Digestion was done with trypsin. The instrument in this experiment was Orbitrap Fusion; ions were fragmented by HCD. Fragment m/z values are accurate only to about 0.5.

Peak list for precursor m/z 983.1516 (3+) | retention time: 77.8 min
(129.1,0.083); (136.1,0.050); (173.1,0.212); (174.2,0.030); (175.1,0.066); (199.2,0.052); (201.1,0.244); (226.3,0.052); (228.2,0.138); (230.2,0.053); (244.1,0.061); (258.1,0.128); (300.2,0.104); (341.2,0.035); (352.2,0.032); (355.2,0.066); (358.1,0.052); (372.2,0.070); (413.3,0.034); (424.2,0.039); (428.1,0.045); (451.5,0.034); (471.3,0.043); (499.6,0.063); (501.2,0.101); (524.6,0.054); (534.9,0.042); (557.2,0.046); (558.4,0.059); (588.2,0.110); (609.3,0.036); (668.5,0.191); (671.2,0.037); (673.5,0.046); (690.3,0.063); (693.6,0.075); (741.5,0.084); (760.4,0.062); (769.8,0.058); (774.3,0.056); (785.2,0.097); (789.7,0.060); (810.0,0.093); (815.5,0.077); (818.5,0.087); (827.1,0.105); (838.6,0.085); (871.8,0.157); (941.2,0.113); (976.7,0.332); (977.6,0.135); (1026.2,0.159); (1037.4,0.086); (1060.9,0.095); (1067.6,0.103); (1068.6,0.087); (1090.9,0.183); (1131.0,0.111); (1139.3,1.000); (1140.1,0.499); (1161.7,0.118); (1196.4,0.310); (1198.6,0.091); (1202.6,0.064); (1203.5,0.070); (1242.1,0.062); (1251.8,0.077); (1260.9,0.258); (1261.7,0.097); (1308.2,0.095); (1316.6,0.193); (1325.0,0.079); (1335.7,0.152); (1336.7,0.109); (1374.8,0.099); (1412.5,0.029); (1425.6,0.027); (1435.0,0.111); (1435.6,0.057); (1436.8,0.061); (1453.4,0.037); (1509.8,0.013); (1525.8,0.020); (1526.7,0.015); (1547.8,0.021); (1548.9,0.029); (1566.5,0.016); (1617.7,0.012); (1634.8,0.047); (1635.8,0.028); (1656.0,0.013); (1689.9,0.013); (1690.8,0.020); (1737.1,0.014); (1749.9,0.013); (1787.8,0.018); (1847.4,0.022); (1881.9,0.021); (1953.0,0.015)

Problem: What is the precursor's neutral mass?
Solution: Evaluating 3 × (m/z − 1.00728) gives 2946.433 Da.

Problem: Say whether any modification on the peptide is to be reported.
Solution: Negative.

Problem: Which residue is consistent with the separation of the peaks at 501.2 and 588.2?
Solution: With a residue mass of 87.0, serine (S) matches the gap of 87.0.

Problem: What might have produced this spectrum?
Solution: SLVQENPEVAMDSIVHMTQHISPTQR, probability 0.99

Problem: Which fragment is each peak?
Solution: 175.1 (y1 +R), 501.2 (y4 +PTQ), 588.2 (y5 +S), 838.6 (y7 +HI), 1335.7 (y11), 668.5 (y11 2+), 1547.8 (y13 +IV), 774.3 (y13 2+), 1634.8 (y14 +S), 976.7 (y17 2+ +AMD), 1026.2 (y18 2+ +V), 1090.9 (y19 2+ +E), 1139.3 (y20 2+ +P), 1196.4 (y21 2+ +N), 1260.9 (y22 2+ +E), 201.1 (b2 +SL), 300.2 (b3 +V), 557.2 (b5 +QE), 671.2 (b6 +N), 1251.8 (y22-H2O 2+), 173.1 (a2), 941.2 (y16 2+ or b17 2+), 1067.6 (y9 or b10), 1198.6 (y10 or b11), 1336.7 (y11 iso1), 1635.8 (y14 iso1)